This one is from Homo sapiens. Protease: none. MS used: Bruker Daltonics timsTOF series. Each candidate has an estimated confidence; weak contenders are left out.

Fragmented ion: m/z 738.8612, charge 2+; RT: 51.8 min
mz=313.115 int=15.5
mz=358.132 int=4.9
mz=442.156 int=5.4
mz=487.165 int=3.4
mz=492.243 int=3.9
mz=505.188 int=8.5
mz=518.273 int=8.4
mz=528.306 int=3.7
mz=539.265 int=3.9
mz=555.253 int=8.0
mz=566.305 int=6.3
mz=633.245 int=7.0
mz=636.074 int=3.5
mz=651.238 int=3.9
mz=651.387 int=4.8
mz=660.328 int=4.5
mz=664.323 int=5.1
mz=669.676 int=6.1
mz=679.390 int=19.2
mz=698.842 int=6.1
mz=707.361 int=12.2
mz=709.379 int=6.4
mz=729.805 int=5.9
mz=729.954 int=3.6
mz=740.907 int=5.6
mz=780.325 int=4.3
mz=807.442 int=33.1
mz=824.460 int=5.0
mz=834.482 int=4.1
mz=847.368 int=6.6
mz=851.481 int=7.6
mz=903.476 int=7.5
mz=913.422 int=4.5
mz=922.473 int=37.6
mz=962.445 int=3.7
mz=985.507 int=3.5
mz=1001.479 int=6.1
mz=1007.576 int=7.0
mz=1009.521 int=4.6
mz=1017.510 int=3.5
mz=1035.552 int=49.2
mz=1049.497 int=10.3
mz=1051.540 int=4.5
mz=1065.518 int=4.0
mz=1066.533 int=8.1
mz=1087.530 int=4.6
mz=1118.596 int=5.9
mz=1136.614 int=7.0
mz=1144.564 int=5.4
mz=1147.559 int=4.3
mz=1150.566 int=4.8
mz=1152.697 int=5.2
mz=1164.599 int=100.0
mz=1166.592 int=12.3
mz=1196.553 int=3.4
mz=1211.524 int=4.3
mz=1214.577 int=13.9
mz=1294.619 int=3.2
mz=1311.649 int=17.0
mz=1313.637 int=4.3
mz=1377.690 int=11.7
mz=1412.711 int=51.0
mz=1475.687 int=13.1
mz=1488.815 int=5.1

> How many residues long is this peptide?
11 residues.

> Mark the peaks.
[(313.115, "y2 +M[Oxidation]F"), (442.156, "y3 +E"), (555.253, "y4 +L"), (1214.577, "y9"), (566.305, "b4"), (679.390, "b5 +I"), (807.442, "b6 +Q"), (922.473, "b7 +D"), (1035.552, "b8 +L"), (518.273, "b8++"), (1164.599, "b9 +E"), (1311.649, "b10 +M[Oxidation]"), (780.325, "y6-H2O"), (1049.497, "y8-H2O"), (1196.553, "y9-H2O"), (1313.637, "y10-CH4SO"), (1147.559, "b9-NH3"), (1294.619, "b10-NH3"), (651.387, "a5"), (1136.614, "a9"), (505.188, "internal DLEM[Oxidation]")]

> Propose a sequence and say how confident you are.
VYFRIQDLEM[Oxidation]F (99%)